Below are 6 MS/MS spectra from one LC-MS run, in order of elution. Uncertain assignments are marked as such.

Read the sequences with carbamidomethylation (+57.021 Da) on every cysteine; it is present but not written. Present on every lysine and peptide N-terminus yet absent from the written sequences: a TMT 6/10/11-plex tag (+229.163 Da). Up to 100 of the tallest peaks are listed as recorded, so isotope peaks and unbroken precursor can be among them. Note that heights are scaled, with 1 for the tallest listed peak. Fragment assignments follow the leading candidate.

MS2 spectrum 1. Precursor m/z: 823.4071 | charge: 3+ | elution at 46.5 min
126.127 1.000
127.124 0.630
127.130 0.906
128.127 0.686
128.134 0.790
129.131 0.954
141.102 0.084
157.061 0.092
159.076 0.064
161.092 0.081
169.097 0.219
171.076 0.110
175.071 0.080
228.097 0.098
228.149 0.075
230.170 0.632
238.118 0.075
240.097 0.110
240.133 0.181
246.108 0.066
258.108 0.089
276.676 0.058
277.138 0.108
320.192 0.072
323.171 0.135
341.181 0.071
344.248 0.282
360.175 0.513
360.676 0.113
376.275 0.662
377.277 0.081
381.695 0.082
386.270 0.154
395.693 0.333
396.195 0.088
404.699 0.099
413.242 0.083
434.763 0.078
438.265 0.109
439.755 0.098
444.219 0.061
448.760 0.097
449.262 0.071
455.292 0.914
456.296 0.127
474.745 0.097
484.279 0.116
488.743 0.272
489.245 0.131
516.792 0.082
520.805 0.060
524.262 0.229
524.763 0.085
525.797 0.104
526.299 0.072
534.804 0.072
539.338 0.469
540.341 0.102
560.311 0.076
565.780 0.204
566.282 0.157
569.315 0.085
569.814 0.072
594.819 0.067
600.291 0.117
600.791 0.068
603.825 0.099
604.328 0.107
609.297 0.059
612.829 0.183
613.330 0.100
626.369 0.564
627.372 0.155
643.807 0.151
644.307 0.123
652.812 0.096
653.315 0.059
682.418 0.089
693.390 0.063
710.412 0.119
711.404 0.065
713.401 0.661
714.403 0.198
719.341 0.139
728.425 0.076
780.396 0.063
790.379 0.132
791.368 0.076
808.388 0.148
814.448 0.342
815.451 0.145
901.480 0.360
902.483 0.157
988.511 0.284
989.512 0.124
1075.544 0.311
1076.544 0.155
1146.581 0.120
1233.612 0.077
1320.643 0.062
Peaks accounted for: tag reporter (126.13); tag reporter (129.13); b2-H3PO4 (455.29); tag reporter (127.13); tag reporter (128.13); tag reporter (128.13); y1 (376.28); y4 (713.40); cleaved tag (230.17); tag reporter (127.12); y3 (626.37); b4-H2O^2+ (360.18); y2 (539.34); y6 (901.48); y5 (814.45); b5-H2O^2+ (395.69); y8 (1075.54); y7 (988.51); b7^2+ (488.74); b8^2+ (524.26); int. AP (169.10); b9-H2O^2+ (565.78); y4 isotope (714.40); b11-H3PO4^2+ (612.83); int. APA (240.13); b9-H2O^2+ isotope (566.28); y6 isotope (902.48); y8 isotope (1076.54); y3 isotope (627.37); b1 (386.27); b5 (808.39); y5 isotope (815.45); b4-H2O (719.34); b5-H2O (790.38); b7^2+ isotope (489.25); b2-H3PO4 isotope (456.30); y7 isotope (989.51); y9 (1146.58); b5-H3PO4 (710.41); b4-H2O^2+ isotope (360.68); b2^2+ (277.14); b9-H3PO4^2+ (525.80); y2 isotope (540.34); b11-H3PO4^2+ isotope (613.33); b5^2+ (404.70); int. SSA-H2O (228.10); b7-H3PO4^2+ (439.76); b11-H2O^2+ (652.81); int. SS-H2O (157.06); b5-H2O^2+ isotope (396.20); b8^2+ isotope (524.76); b10-H3PO4^2+ (569.32); int. AP-CO (141.10); y1 isotope (377.28); int. SS (175.07); y10 (1233.61); b5-NH3 (791.37); b2-H3PO4^2+ (228.15); b4-H3PO4^2+ (320.19); b10-H3PO4^2+ isotope (569.81); b9-H3PO4^2+ isotope (526.30); int. PAAT (341.18); int. SSA (246.11); int. SA (159.08); a5 (780.40); y11 (1320.64); b6-H2O^2+ (444.22); b10-H2O^2+ (609.30); b11-H2O^2+ isotope (653.32); b3-H3PO4^2+ (276.68)
Best hit: RS[+79.9663]PSAPAATSSASSSTSSYK [0.99]
Molecular formula: C94[13C]8H169N26[15N]2O40P; Monoisotopic mass: 2467.1998 Da; Backbone bonds with an ion: 16 of 19; Protein: Leucine-rich repeat-containing protein 41 (LRRC41, Q15345); Residues the ladder does not order: P3-A5, P6-A7

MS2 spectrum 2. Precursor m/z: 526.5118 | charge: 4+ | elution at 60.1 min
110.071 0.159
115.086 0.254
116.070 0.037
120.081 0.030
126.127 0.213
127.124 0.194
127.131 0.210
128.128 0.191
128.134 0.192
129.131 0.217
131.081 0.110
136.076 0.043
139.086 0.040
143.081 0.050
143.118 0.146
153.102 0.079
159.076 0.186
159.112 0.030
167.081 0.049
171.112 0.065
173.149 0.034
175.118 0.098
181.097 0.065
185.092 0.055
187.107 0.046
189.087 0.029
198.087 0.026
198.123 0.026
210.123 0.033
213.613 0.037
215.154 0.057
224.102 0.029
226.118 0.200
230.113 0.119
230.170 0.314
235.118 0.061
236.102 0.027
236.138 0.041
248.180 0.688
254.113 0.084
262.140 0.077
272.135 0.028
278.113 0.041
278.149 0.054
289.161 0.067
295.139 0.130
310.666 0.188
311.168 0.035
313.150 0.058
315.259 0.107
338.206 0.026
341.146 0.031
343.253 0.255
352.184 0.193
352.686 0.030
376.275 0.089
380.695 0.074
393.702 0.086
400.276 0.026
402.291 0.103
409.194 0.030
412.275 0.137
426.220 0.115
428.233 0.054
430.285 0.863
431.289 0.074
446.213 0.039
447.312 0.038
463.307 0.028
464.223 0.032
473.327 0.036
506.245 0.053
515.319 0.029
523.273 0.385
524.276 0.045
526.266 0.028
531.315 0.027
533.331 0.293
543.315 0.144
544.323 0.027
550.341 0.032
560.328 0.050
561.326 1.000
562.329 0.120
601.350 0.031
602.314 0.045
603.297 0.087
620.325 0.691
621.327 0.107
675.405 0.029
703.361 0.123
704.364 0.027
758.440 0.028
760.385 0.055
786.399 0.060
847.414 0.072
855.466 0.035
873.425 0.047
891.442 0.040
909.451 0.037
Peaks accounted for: b3 (561.33); b2 (430.29); y5 (620.33); y4 (523.27); cleaved tag (230.17); a3 (533.33); b1 (343.25); int. AA-CO (115.09); tag reporter (129.13); tag reporter (126.13); tag reporter (127.13); int. PQ (226.12); tag reporter (127.12); y6-H3PO4^2+ (352.18); tag reporter (128.13); tag reporter (128.13); y5^2+ (310.67); int. SA (159.08); immonium H (110.07); int. AV-CO (143.12); b3-H2O (543.32); b2-H2O (412.28); int. PQS-H2O (295.14); y6-H3PO4 (703.36); b3 isotope (562.33); int. SAA (230.11); y3 (426.22); int. SA-CO (131.08); a1 (315.26); y5 isotope (621.33); a2 (402.29); y1 (175.12); y5-NH3 (603.30); y4^2+ (262.14); b2 isotope (431.29); y2 (289.16); int. AV (171.11); int. PH (235.12); int. PQS (313.15); y4-NH3 (506.25); int. AA (143.08); int. VS (187.11); y4 isotope (524.28); y8-H3PO4 (891.44); int. PPHN (446.21); y3^2+ (213.61); y5^2+ isotope (311.17); b6-H2O (855.47); y3-NH3 (409.19); int. VS-CO (159.11); y6-H3PO4^2+ isotope (352.69); int. ST (189.09); y2-NH3 (272.14); y6-H3PO4 isotope (704.36); b3-H2O isotope (544.32); int. PQ-CO (198.12)
Best hit: LSMPQSAAVSTT[+79.9663]PPHNR [0.90]; alternatively LSMPQS[+79.9663]AAVSTTPPHNR [0.05]
The peaks do not settle the modification site.
Molecular formula: C83[13C]4H145N25[15N]O30PS; Monoisotopic mass: 2102.0183 Da; Backbone bonds with an ion: 8 of 16; Protein: Ral GTPase-activating protein subunit beta (RALGAPB, Q86X10); Residues the ladder does not order: P4-T12

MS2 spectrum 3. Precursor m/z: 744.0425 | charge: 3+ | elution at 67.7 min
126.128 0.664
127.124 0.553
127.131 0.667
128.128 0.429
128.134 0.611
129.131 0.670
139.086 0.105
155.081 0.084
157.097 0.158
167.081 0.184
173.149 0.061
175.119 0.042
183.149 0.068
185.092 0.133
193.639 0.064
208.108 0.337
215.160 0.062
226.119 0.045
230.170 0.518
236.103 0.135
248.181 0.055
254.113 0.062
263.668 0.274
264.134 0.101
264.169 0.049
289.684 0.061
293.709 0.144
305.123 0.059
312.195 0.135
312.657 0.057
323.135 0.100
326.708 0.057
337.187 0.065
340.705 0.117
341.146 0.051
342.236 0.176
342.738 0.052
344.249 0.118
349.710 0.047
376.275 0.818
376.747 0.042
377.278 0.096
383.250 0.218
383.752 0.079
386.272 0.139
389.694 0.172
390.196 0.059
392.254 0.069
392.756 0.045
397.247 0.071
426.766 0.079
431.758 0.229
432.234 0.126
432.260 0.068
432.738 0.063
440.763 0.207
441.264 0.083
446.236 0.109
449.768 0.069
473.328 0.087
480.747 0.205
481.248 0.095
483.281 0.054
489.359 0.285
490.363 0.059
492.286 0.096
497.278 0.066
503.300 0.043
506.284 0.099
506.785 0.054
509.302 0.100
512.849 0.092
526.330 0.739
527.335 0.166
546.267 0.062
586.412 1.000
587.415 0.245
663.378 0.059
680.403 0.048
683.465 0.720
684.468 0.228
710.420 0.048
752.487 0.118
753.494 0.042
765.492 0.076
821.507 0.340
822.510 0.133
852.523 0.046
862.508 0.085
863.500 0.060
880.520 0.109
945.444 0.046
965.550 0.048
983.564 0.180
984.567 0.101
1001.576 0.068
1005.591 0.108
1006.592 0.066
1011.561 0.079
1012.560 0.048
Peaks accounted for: y3 (586.41); y1 (376.28); b3-H3PO4 (526.33); y4 (683.47); tag reporter (129.13); tag reporter (127.13); tag reporter (126.13); tag reporter (128.13); tag reporter (127.12); cleaved tag (230.17); tag reporter (128.13); y2 (489.36); b3-H3PO4^2+ (263.67); y3 isotope (587.42); y4 isotope (684.47); b7-H3PO4^2+ (440.76); b7-H2O^2+ (480.75); int. PS-H2O (167.08); y4^2+ (342.24); b5^2+ (389.69); b3-H3PO4 isotope (527.34); int. PS-CO (157.10); y3^2+ (293.71); b1 (386.27); b4-H3PO4^2+ (312.20); int. PS (185.09); y5-H3PO4 (752.49); b5-H3PO4^2+ (340.71); b6^2+ (446.24); b7-H3PO4 (880.52); b8-H3PO4^2+ (506.28); y1 isotope (377.28); b7-H2O^2+ isotope (481.25); int. PG (155.08); b7-H3PO4^2+ isotope (441.26); b8-H3PO4 (1011.56); b6-H3PO4^2+ (397.25); b1^2+ (193.64); b8-H2O^2+ (546.27); b5^2+ isotope (390.20); y2 isotope (490.36); b3^2+ (312.66); b8-H3PO4^2+ isotope (506.79); y4^2+ isotope (342.74); b3-H3PO4^2+ isotope (264.17); b5-H3PO4 (680.40); b8-H3PO4 isotope (1012.56); y5-H3PO4^2+ (376.75); y5-H3PO4 isotope (753.49)
Best hit: RAS[+79.9663]PGLSMPSSS[+79.9663]PPIK [0.95]
Molecular formula: C85[13C]8H160N22[15N]2O32P2S; Monoisotopic mass: 2229.1036 Da; Backbone bonds with an ion: 8 of 15; Protein: Krueppel-like factor 3 (KLF3, P57682); Residues the ladder does not order: A2-S3, P4-G5, S7-S12

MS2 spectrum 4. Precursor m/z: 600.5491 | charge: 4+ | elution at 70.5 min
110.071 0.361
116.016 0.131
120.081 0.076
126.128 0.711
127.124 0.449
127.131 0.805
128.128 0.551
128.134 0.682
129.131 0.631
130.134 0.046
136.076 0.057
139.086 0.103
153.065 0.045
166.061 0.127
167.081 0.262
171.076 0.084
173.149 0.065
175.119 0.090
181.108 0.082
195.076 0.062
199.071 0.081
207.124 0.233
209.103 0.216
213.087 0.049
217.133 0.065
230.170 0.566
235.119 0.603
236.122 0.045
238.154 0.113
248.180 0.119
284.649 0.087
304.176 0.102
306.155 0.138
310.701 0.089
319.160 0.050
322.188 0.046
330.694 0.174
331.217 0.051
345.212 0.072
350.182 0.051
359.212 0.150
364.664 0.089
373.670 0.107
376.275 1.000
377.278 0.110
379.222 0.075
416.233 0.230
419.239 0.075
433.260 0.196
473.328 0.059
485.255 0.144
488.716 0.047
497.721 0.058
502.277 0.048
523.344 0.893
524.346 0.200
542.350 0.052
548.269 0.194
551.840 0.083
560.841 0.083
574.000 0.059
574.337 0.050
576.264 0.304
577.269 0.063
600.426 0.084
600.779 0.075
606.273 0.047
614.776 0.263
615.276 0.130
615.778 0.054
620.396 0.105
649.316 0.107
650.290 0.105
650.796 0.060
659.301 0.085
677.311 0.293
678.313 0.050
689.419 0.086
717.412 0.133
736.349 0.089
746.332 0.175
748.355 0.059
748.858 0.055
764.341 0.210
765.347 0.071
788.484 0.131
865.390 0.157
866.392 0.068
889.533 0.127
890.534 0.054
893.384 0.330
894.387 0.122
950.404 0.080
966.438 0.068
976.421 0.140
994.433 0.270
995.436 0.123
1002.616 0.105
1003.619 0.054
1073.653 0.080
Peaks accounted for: y1 (376.28); y2 (523.34); tag reporter (127.13); tag reporter (126.13); tag reporter (128.13); tag reporter (129.13); int. PH (235.12); cleaved tag (230.17); tag reporter (128.13); tag reporter (127.12); immonium H (110.07); b6 (893.38); b3 (576.26); b4 (677.31); b7 (994.43); b9^2+ (614.78); int. PH-CO (207.12); b2 (416.23); int. HA (209.10); b5 (764.34); y2 isotope (524.35); a3 (548.27); b5-H2O (746.33); a6 (865.39); b1 (359.21); y6-H2O^2+ (485.26); b7-H2O (976.42); int. PHA (306.16); y5-H3PO4 (788.48); b9^2+ isotope (615.28); y6-H3PO4 (889.53); b7 isotope (995.44); b6 isotope (894.39); y1 isotope (377.28); a4 (649.32); b10^2+ (650.29); y3 (620.40); y7-H3PO4 (1002.62); y3^2+ (310.70); a5 (736.35); y4-H3PO4 (689.42); b4-H2O (659.30); int. HA-CO (181.11); y8-H3PO4 (1073.65); immonium F (120.08); int. PHAL (419.24); y4-H3PO4^2+ (345.21); b5 isotope (765.35); a6 isotope (866.39); a7 (966.44); b3 isotope (577.27); b10^2+ isotope (650.80); b12-H2O^2+ (748.36); b12-H2O^2+ isotope (748.86); y7-H3PO4 isotope (1003.62); y6-H3PO4 isotope (890.53); b9^2+ 2nd isotope (615.78); a1 (331.22); b4 isotope (678.31); tag reporter (130.13); int. HAL (322.19); int. PH isotope (236.12)
Best hit: EGCTSETPHALTVS[+79.9663]PFK [0.99]
Molecular formula: C96[13C]8H166N23[15N]2O35PS; Monoisotopic mass: 2398.1646 Da; Backbone bonds with an ion: 12 of 16; Protein: Kinesin-like protein KIF13A (KIF13A, Q9H1H9); Residues the ladder does not order: P8-H9, L11-S14

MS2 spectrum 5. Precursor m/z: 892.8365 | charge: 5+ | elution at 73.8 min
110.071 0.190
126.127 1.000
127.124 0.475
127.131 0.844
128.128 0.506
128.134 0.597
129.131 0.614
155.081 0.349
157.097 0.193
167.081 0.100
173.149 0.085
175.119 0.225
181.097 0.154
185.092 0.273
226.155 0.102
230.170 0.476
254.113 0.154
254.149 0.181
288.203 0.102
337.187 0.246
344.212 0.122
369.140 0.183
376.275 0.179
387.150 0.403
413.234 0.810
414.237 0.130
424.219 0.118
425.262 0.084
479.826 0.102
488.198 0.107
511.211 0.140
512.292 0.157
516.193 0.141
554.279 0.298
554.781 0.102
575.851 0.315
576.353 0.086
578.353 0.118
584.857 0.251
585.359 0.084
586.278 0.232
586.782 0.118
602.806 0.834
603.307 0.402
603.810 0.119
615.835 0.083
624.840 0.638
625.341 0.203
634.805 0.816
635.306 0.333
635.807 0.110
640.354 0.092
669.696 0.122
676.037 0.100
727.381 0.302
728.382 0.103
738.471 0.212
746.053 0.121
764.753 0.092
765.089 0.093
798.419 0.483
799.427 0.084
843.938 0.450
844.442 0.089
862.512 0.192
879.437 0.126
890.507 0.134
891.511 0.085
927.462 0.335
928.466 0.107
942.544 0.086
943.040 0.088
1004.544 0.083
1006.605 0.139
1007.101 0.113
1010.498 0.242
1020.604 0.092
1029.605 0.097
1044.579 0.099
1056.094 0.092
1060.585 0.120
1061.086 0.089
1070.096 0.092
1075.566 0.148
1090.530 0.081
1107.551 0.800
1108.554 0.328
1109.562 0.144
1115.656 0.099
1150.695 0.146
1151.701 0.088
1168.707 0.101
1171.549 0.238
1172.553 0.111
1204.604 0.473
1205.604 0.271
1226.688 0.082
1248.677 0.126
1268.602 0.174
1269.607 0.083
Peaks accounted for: tag reporter (126.13); tag reporter (127.13); y11-CH4SO^2+ (602.81); y11^2+ (634.81); b2-H3PO4 (413.23); y10-CH4SO (1107.55); b7-H2O^2+ (624.84); tag reporter (129.13); tag reporter (128.13); tag reporter (128.13); y7 (798.42); cleaved tag (230.17); tag reporter (127.12); y11-CH4SO (1204.60); int. PSSD (387.15); y11-CH4SO^2+ isotope (603.31); y8 (927.46); y11^2+ isotope (635.31); y10-CH4SO isotope (1108.55); y6 (727.38); y10-CH4SO^2+ (554.28); y11-CH4SO isotope (1205.60); b7-H3PO4^2+ (584.86); y9-CH4SO (1010.50); y10 (1171.55); y10^2+ (586.28); y1 (175.12); b7-H2O^2+ isotope (625.34); immonium H (110.07); int. PGV (254.15); y11 (1268.60); y4 (512.29); y10-CH4SO 2nd isotope (1109.56); int. PSSDE (516.19); b2 (511.21); b2-H3PO4 isotope (414.24); b7-H2O (1248.68); b1 (344.21); y11-CH4SO^2+ 2nd isotope (603.81); y10^2+ isotope (586.78); y10 isotope (1172.55); y11^2+ 2nd isotope (635.81); y8 isotope (928.47); y6 isotope (728.38); y10-CH4SO^2+ isotope (554.78); y2 (288.20); b7-H3PO4 (1168.71); b15-H3PO4^2+ (1029.61); y5 (640.35); y3 (425.26); b7-H3PO4^2+ isotope (585.36); y7 isotope (799.43); y11 isotope (1269.61)
Best hit: NS[+79.9663]PVTKTPPRDLPTIPGVTS[+79.9663]PSSDEPPM[+15.9949]EASQSHLR [0.25]; alternatively NS[+79.9663]PVTKT[+79.9663]PPRDLPTIPGVTSPSSDEPPM[+15.9949]EASQSHLR [0.15]; alternatively NS[+79.9663]PVTKTPPRDLPTIPGVTSPSS[+79.9663]DEPPM[+15.9949]EASQSHLR [0.10]; alternatively NS[+79.9663]PVTKTPPRDLPTIPGVTSPS[+79.9663]SDEPPM[+15.9949]EASQSHLR [0.10]; alternatively something unlisted [0.40]
The peaks do not settle the modification site.

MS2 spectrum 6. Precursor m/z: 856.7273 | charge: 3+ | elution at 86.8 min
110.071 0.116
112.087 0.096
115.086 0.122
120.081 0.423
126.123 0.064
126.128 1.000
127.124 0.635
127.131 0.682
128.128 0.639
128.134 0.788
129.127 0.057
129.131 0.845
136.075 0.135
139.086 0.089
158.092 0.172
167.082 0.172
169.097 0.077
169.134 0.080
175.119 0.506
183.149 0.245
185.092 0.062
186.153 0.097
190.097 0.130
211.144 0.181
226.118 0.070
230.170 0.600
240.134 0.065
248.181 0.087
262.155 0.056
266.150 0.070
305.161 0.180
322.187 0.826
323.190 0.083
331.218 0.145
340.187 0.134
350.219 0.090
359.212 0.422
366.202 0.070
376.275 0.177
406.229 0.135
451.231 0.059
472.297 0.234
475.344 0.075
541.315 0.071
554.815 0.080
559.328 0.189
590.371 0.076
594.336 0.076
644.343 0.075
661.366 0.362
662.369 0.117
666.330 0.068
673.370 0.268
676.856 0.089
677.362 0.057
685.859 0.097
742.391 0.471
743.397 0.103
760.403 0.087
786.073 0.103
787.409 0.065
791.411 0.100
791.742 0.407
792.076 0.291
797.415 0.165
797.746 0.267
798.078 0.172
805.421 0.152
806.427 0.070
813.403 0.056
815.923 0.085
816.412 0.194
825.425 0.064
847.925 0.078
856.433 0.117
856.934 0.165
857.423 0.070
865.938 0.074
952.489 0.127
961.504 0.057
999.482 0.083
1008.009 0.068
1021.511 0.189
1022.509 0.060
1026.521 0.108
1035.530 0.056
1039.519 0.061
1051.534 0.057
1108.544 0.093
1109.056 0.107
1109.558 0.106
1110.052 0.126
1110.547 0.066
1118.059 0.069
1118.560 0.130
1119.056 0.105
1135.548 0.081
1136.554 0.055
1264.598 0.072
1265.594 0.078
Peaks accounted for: tag reporter (126.13); tag reporter (129.13); y2 (322.19); tag reporter (128.13); tag reporter (127.13); tag reporter (128.13); tag reporter (127.12); cleaved tag (230.17); y1 (175.12); b5-H3PO4 (742.39); immonium F (120.08); b1 (359.21); y5 (661.37); b4 (673.37); int. PL-CO (183.15); b2 (472.30); b3 (559.33); y9-H3PO4 (1021.51); int. PL (211.14); y2-NH3 (305.16); y1-NH3 (158.09); int. SP-H2O (167.08); y7 (805.42); a1 (331.22); int. PLE (340.19); y8 (952.49); y5 isotope (662.37); b5-H3PO4 isotope (743.40); immonium R-NH3 (112.09); y14-H3PO4^2+ (815.92); y2 isotope (323.19); y10-H3PO4 (1135.55); b8-H3PO4^2+ (554.82); y11-H3PO4 isotope (1265.59); y5-NH3 (644.34); y11-H3PO4 (1264.60); b3-H2O (541.32); y7 isotope (806.43); y3^2+ (226.12); y7-H2O (787.41); tag reporter (126.12); int. SP (185.09); y9-H3PO4 isotope (1022.51); y3 (451.23); tag reporter (129.13); y10-H3PO4 isotope (1136.55)
Best hit: ELSNS[+79.9663]PLRENS[+79.9663]FGSPLEFR [0.98]
Molecular formula: C103[13C]4H169N28[15N]O40P2; Monoisotopic mass: 2567.1661 Da; Backbone bonds with an ion: 10 of 18; Protein: Serine/arginine repetitive matrix protein 2 (SRRM2, Q9UQ35); Residues the ladder does not order: S5-S11, G13-S14, P15-L16

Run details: Sample origin: Homo sapiens. Experimental condition: material: biliary tract cancer cells; strain: KKU-100; time: 15 min; extract: Fe(III)-IMAC phosphopeptide enrichment. Digest: trypsin. Mass spectrometer used: Q Exactive.